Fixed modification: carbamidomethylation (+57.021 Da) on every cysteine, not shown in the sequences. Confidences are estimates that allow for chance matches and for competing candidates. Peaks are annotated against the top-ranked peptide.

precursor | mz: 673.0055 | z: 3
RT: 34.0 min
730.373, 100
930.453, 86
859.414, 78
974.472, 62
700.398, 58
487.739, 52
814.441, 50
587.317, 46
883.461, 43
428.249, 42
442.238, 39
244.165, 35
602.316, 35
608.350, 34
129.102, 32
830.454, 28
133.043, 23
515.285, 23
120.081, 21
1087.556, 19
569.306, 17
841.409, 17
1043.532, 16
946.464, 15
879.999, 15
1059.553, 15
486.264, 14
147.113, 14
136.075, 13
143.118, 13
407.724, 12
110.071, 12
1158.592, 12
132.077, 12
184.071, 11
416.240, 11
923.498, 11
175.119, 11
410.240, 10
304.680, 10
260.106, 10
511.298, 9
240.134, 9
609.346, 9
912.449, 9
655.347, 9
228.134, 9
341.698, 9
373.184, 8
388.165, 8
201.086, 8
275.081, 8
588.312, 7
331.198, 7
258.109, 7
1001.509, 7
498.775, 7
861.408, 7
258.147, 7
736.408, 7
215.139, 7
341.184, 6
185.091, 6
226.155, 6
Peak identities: 147.11 -> y1 +K; 244.17 -> y2 +P; 331.20 -> y3 +S; 428.25 -> y4 +P; 515.29 -> y5 +S; 258.15 -> y5(2+); 602.32 -> y6 +S; 730.37 -> y8 +GA; 859.41 -> y9 +E; 930.45 -> y10 +A; 1043.53 -> y11 +L; 373.18 -> b3 +RTD; 486.26 -> b4 +L; 587.32 -> b5 +T; 700.40 -> b6 +I; 814.44 -> b7 +N; 407.72 -> b7(2+); 974.47 -> b8 +C; 487.74 -> b8(2+); 1087.56 -> b9 +L; 1158.59 -> b10 +A; 129.10 -> y1-H2O; 226.16 -> y2-H2O; 410.24 -> y4-H2O; 655.35 -> y7-H2O; 841.41 -> y9-H2O; 912.45 -> y10-H2O; 569.31 -> b5-H2O; 341.70 -> b6-H2O(2+); 185.09 -> int. SP; 201.09 -> int. AE; 215.14 -> int. LT; 228.13 -> int. IN; 258.11 -> int. AEG; 275.08 -> int. NC; 388.17 -> int. INC; 133.04 -> imm C(cam)
Proposed peptide: RTDLTINCLAEGASSPSPK
Reliability: 99%
Could also be: none
Modifications: only the fixed ones
Chemical formula: C83H141N25O31S
Monoisotopic mass: 2015.9946 Da
Share of listed intensity explained: 71%

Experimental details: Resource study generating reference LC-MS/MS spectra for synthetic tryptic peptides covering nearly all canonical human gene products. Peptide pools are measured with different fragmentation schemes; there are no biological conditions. Sample conditions: run type: standard. Frag. method: HCD. Material: synthetic peptides.